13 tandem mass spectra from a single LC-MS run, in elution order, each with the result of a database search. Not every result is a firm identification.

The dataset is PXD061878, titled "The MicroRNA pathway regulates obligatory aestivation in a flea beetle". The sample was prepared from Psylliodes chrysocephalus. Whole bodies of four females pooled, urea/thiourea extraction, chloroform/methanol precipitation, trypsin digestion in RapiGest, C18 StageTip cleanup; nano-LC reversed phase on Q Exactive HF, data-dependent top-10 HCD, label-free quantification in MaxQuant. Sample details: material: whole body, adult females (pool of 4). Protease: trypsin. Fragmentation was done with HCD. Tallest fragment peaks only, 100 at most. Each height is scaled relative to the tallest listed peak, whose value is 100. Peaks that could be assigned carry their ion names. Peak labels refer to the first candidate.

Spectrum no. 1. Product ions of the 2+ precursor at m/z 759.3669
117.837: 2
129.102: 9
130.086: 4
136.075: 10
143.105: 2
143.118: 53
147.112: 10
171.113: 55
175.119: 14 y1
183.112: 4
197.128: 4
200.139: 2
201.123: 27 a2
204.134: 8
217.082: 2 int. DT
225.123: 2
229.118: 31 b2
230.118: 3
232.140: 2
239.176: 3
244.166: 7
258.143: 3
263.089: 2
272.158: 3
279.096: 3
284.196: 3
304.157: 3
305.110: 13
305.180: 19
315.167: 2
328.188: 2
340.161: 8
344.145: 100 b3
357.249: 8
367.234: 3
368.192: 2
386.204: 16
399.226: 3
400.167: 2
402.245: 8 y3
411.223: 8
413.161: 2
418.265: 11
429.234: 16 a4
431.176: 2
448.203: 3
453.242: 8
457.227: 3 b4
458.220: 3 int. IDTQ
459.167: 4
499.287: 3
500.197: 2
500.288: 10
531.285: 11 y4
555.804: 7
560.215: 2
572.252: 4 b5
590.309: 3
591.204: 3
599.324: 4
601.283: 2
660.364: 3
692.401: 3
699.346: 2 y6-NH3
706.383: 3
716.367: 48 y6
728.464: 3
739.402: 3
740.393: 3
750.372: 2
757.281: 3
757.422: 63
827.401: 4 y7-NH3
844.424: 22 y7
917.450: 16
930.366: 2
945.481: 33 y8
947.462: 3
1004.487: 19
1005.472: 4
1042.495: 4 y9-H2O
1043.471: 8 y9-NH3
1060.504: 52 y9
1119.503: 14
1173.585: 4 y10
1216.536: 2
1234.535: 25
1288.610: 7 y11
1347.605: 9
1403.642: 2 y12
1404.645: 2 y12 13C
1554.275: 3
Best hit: LDDIDTQGQENIR selected as M+1
Confidence: 99%
Other possibilities: none
Calculated monoisotopic mass: 1515.7165 Da
Source protein: BAG domain-containing protein (PSYICH_LOCUS7888, A0A9P0GF97)

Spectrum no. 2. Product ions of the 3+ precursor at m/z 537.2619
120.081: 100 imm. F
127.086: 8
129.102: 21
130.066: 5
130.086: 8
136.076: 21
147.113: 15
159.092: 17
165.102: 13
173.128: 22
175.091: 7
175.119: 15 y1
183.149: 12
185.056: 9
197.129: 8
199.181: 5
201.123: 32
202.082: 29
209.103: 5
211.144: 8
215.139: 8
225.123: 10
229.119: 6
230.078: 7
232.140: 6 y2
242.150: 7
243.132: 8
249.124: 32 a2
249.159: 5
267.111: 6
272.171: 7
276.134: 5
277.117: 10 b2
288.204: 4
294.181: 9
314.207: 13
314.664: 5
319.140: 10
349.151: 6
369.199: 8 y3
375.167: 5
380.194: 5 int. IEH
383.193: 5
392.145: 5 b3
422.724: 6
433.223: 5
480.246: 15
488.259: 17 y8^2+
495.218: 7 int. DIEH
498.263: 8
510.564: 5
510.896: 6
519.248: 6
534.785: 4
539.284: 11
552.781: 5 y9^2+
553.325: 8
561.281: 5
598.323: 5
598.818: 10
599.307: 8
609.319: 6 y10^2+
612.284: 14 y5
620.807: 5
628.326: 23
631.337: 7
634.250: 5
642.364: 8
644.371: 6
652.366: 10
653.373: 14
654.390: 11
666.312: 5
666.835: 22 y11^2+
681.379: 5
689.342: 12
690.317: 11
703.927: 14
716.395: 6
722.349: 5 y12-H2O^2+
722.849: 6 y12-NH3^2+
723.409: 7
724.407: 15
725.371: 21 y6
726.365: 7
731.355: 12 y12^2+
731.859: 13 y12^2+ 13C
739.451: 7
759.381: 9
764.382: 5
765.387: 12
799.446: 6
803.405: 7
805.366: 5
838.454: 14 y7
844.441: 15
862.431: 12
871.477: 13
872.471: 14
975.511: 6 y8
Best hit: FEDIEHLLNEHGR selected as M+1
Confidence: 90%
Other possibilities: none
Calculated monoisotopic mass: 1607.7692 Da
Source protein: RRM domain-containing protein (PSYICH_LOCUS3163, A0A9P0G9Z4)

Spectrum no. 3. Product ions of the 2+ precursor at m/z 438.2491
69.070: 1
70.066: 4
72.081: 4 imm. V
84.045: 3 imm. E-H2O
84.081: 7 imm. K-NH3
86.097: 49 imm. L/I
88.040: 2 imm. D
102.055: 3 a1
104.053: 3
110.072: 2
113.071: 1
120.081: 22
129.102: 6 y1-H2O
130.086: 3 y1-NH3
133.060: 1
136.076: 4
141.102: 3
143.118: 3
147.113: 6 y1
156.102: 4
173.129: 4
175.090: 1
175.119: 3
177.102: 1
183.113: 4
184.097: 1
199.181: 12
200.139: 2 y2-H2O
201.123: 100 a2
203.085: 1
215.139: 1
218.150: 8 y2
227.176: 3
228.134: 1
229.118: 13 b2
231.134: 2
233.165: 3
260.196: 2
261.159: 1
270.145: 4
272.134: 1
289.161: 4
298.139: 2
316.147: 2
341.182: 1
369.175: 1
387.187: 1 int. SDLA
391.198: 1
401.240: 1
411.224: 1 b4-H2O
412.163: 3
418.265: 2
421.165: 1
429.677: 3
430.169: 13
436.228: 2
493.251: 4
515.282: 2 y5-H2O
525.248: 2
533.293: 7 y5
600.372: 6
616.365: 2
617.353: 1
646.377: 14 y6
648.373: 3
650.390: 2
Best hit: EVISDLAK selected as M+1
Confidence: 80%
Other possibilities: DLSLVEAK selected as M+1 (15%)
Another sequence also explains some of the peaks.

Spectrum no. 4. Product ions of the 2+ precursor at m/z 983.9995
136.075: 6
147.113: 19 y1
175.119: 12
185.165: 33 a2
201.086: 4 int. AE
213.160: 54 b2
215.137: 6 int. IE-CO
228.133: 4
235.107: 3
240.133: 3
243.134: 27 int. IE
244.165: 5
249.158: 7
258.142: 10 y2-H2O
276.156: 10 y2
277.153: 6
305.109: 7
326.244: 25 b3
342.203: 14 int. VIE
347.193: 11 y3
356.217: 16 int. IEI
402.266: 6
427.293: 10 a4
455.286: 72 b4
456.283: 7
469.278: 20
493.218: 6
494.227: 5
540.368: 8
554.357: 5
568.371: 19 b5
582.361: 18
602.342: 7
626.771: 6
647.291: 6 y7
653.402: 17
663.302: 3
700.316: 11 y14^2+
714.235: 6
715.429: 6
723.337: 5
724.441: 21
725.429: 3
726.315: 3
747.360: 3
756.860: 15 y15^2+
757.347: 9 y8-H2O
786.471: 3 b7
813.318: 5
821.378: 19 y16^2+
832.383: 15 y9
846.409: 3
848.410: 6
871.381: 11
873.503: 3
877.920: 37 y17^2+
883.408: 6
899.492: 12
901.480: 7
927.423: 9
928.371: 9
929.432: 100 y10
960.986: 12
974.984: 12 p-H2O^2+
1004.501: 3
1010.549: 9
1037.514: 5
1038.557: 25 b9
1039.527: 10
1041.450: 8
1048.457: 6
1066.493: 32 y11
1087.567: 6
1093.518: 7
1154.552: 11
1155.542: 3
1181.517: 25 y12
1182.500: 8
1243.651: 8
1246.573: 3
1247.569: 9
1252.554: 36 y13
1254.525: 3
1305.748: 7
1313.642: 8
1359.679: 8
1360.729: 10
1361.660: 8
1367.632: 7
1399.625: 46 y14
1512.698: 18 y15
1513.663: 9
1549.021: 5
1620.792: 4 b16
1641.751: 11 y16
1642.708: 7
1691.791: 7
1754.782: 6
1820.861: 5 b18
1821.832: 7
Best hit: LVIEIFADHPGQS(+27.99)GGAAEK
Confidence: 85%
Other possibilities: another sequence or form (15%)
Calculated monoisotopic mass: 1965.9796 Da
Precursor error: +2.5 ppm
Source protein: Myosin heavy chain, muscle (PSYICH_LOCUS1747, A0A9P0CBR1)

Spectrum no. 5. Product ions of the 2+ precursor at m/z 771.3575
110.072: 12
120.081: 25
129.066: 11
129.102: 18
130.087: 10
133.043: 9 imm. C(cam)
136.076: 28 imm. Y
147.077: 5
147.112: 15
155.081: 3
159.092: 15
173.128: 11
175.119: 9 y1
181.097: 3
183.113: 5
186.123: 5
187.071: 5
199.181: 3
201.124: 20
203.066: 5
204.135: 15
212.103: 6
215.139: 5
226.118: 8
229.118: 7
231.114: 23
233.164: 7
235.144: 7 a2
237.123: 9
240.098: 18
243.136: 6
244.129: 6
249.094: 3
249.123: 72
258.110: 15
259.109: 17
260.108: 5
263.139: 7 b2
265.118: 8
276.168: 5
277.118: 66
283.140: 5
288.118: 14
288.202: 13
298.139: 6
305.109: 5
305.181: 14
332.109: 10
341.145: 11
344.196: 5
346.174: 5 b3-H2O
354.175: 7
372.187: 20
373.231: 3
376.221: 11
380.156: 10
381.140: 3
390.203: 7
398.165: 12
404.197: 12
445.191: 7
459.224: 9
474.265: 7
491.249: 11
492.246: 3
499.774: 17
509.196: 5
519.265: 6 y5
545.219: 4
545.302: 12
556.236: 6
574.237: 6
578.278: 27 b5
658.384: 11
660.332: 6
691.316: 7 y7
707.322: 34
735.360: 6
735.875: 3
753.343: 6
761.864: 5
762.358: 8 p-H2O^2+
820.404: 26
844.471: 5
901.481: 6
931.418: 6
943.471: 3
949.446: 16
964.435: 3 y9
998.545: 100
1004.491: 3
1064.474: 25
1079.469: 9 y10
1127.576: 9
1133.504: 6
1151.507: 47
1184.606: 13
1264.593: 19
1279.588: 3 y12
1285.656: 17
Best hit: VYTVDC(+57.02)LGN(+0.98)MVGGR
Confidence: 40%
Other possibilities: another sequence or form (60%)

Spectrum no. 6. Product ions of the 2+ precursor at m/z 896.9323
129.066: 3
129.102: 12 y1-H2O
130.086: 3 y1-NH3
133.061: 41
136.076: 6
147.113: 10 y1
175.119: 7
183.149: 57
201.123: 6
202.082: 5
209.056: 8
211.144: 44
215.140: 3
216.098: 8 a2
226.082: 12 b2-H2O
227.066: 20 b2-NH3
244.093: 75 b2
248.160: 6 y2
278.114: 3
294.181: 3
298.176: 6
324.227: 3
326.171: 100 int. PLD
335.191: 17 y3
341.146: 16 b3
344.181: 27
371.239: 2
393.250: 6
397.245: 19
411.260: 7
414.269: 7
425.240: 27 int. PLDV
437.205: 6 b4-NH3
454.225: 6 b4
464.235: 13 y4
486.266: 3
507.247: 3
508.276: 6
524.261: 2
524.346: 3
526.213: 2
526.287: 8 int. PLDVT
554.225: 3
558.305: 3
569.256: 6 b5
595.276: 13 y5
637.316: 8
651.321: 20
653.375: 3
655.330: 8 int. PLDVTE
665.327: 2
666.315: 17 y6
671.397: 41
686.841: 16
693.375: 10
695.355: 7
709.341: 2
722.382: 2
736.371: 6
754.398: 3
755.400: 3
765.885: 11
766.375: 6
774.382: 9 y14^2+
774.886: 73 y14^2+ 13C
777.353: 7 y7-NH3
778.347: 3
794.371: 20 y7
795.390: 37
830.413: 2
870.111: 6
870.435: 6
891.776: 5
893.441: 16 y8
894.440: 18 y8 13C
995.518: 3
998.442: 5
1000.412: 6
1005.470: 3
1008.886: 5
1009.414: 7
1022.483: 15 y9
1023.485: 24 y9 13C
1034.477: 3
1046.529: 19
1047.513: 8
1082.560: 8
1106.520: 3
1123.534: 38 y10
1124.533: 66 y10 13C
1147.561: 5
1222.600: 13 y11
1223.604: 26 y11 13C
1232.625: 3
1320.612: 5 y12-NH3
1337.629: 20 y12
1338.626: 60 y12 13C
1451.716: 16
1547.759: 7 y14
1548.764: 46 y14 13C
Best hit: DQPLDVTEVQAMESTK selected as M+2
Confidence: 99%
Other possibilities: none
Calculated monoisotopic mass: 1789.8404 Da
Source protein: Titin (PSYICH_LOCUS13790, A0A9P0D7V0)

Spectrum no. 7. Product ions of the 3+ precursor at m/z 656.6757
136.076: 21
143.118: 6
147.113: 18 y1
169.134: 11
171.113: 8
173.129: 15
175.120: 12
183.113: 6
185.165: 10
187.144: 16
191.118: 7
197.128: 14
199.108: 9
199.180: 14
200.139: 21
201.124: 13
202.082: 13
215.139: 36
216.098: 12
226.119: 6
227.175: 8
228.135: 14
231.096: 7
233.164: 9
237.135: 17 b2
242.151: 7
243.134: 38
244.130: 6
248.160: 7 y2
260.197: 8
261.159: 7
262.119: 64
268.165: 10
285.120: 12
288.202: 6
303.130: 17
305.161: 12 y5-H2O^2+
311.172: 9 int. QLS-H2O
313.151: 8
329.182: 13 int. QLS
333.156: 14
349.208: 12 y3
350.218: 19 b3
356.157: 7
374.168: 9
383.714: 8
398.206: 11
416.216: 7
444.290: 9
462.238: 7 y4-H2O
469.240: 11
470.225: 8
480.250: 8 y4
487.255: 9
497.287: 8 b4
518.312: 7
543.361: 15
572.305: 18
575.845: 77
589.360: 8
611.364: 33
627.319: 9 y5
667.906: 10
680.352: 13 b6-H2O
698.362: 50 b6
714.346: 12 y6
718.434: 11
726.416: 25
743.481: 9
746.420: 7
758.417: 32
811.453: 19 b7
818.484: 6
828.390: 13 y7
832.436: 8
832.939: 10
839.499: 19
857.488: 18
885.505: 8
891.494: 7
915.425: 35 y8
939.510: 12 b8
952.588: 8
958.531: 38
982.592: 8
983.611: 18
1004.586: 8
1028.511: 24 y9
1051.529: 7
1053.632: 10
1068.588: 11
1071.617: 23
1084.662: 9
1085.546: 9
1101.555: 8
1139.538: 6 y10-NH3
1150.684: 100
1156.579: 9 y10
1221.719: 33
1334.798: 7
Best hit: VHLFSNIQLSNSFMTTK selected as M+1
Confidence: 99%
Other possibilities: none
Calculated monoisotopic mass: 1965.9982 Da
Source protein: Ku70/Ku80 N-terminal alpha/beta domain-containing protein (PSYICH_LOCUS2749, A0A9P0G3W2)

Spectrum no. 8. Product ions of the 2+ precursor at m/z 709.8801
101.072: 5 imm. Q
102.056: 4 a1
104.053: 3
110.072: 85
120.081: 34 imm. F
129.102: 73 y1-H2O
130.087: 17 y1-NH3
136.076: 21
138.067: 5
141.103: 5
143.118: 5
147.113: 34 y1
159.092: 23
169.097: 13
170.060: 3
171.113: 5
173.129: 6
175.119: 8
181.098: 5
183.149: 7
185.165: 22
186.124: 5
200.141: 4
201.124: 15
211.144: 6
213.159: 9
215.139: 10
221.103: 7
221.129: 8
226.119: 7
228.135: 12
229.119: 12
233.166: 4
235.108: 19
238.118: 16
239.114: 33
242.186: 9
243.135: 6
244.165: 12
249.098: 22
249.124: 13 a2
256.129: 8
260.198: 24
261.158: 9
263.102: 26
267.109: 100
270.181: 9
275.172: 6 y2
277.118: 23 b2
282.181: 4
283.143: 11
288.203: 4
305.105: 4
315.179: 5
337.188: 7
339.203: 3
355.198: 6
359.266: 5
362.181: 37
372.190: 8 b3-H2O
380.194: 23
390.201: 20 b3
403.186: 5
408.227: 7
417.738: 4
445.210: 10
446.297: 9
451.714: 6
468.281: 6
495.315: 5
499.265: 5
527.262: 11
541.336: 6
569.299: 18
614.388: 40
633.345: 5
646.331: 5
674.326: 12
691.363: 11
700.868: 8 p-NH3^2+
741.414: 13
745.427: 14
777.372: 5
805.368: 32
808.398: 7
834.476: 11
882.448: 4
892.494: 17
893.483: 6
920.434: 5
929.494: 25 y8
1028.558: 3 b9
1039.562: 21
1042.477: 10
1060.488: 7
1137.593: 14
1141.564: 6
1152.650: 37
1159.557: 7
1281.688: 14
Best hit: EFIVPEVTIDQK selected as M+1
Confidence: 40%
Other possibilities: another sequence or form (60%)

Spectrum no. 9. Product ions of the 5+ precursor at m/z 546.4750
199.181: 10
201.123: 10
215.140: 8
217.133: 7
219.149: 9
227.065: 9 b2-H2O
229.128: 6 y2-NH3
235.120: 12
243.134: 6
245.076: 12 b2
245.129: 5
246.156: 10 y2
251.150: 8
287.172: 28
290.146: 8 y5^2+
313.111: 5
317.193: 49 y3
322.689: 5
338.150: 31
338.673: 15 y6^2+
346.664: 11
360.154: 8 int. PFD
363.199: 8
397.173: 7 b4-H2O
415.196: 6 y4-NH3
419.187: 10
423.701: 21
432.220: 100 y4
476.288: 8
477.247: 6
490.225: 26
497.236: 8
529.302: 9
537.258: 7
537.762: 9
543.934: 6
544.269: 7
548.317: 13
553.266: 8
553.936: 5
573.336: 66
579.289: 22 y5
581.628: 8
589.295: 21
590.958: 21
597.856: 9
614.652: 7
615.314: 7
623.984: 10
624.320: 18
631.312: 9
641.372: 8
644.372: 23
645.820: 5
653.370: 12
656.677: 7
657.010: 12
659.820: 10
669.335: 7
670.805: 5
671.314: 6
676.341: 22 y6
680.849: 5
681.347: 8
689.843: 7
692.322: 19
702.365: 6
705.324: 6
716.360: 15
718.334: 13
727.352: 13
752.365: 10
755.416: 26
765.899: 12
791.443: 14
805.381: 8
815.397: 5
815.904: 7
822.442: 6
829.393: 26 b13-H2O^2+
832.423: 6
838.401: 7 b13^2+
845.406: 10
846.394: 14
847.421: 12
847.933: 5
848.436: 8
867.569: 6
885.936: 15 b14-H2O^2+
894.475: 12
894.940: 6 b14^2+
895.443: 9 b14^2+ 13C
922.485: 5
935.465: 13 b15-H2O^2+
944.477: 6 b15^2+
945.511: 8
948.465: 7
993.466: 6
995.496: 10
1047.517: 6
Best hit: EDLGINLHHWHWHLVYPFDAAR selected as M+2
Confidence: 90%
Other possibilities: none
Calculated monoisotopic mass: 2725.3302 Da
Source protein: Tyrosinase copper-binding domain-containing protein (PSYICH_LOCUS2862, A0A9P0CNQ5)

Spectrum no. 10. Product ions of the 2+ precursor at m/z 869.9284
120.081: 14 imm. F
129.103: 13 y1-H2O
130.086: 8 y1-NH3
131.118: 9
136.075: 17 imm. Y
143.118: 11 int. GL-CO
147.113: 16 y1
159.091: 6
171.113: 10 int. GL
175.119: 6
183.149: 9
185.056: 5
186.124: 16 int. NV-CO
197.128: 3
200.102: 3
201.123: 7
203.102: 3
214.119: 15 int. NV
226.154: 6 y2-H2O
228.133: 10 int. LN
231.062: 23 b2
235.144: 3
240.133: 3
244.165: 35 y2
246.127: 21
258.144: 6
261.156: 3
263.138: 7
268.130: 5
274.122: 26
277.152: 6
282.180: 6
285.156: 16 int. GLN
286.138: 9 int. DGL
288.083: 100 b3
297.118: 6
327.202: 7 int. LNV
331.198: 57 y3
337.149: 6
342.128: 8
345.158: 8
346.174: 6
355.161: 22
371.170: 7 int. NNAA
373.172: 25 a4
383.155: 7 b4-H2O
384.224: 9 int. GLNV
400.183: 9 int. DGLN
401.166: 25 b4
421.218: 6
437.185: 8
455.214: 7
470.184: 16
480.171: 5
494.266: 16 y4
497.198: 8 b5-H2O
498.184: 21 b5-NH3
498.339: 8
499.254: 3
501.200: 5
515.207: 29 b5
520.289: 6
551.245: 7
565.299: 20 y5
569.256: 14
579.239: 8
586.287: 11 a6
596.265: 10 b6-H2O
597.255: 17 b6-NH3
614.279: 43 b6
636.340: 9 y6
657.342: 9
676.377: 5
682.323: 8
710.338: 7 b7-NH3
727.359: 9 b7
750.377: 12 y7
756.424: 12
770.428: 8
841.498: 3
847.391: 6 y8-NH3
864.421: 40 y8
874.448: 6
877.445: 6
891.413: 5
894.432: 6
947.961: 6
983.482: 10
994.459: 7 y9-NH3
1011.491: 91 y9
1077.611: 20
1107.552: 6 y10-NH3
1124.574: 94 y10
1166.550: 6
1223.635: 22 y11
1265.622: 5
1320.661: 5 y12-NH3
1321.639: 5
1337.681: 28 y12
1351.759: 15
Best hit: DDGLNVLFNNAAYSPK selected as M+1
Confidence: 99%
Other possibilities: none
Calculated monoisotopic mass: 1736.8370 Da
Source protein: C-factor (PSYICH_LOCUS8435, A0A9P0CYM2)

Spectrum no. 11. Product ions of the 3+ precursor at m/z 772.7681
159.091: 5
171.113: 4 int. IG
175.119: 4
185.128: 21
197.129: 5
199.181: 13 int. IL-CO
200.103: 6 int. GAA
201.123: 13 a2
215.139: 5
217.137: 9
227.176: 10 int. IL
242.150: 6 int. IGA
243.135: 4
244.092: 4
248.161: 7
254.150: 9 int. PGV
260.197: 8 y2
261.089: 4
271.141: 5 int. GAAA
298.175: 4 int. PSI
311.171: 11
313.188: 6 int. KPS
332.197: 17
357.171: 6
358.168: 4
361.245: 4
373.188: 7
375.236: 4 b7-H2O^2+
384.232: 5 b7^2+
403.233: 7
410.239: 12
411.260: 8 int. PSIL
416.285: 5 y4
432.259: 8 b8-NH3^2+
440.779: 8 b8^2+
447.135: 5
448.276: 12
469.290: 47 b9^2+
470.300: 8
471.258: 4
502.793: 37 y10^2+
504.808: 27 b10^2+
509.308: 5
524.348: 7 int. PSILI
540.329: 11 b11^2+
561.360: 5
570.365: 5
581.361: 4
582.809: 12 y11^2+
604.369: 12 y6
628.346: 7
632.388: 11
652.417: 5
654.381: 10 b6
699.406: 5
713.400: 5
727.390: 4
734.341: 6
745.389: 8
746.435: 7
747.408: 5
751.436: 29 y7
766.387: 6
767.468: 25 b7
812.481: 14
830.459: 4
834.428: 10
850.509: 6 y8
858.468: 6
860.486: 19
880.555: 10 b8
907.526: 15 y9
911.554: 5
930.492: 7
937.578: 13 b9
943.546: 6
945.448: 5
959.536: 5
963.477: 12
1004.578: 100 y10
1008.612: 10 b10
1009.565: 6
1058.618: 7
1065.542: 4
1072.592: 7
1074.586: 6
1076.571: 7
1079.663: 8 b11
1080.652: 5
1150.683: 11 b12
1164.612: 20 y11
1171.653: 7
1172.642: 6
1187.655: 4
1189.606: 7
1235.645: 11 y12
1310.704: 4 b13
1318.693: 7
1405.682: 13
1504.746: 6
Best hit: DLKPSILIGAAAC(+57.02)PGVFTSGVLK selected as M+2
Confidence: 99%
Other possibilities: none
Calculated monoisotopic mass: 2313.2766 Da
Source protein: Malic enzyme (PSYICH_LOCUS3080, A0A9P0CL55)

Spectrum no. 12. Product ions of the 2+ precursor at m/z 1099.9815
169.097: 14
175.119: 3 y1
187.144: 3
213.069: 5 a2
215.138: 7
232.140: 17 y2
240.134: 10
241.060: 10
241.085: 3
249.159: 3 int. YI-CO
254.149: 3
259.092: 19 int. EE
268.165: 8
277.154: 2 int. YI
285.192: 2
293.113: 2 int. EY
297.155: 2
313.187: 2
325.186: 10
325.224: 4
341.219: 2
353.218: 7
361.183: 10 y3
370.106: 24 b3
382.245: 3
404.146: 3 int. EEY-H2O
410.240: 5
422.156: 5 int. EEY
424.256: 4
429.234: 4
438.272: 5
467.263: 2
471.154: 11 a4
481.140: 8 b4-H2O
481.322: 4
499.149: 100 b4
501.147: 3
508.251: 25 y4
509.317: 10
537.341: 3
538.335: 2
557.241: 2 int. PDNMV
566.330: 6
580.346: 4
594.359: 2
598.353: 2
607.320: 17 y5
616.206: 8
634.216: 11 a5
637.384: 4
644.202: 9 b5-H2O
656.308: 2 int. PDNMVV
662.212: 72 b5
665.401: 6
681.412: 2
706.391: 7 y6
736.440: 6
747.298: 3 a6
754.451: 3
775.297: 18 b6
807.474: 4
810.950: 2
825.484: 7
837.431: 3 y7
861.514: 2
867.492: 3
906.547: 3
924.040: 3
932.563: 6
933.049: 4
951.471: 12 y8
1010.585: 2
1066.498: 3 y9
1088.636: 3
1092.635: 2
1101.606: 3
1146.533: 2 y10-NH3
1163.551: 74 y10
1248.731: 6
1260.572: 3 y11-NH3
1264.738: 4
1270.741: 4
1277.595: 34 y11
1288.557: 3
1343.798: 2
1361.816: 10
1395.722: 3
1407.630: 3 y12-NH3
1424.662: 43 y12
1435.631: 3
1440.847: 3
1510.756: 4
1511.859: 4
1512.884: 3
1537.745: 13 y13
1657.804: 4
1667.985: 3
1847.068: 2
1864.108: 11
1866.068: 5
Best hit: C(+39.99)PEEYIFNPDNMVVFEGR
Confidence: 75%
Other possibilities: another sequence or form (25%)

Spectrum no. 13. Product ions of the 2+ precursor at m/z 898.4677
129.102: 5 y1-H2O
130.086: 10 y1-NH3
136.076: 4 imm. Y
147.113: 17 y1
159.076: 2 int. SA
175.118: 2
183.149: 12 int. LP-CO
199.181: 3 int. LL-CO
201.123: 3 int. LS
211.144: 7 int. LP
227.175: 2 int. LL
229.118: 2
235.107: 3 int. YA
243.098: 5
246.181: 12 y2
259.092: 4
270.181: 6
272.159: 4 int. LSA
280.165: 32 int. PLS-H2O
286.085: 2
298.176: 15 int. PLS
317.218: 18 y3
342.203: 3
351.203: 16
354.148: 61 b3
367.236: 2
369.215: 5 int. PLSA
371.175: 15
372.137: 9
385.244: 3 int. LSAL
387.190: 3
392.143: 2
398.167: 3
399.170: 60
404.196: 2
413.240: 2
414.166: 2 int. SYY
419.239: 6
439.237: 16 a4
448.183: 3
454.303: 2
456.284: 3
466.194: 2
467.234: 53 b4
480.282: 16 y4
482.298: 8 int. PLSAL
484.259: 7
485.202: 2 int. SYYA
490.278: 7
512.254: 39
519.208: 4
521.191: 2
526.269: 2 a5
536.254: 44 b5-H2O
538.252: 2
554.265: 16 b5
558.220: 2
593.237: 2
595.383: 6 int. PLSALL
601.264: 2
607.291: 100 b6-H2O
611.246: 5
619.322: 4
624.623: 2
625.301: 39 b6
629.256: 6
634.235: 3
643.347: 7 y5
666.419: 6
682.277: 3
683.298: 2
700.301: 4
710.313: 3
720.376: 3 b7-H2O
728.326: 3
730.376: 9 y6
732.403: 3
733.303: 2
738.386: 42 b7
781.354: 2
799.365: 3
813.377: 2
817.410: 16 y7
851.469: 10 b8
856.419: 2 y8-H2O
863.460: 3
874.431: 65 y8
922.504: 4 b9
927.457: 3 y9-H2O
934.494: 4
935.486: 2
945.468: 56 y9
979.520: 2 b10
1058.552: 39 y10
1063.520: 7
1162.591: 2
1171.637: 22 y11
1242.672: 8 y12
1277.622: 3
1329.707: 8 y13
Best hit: C(+39.99)LPLSALLAGSSYYAVK
Confidence: 70%
Other possibilities: another sequence or form (30%)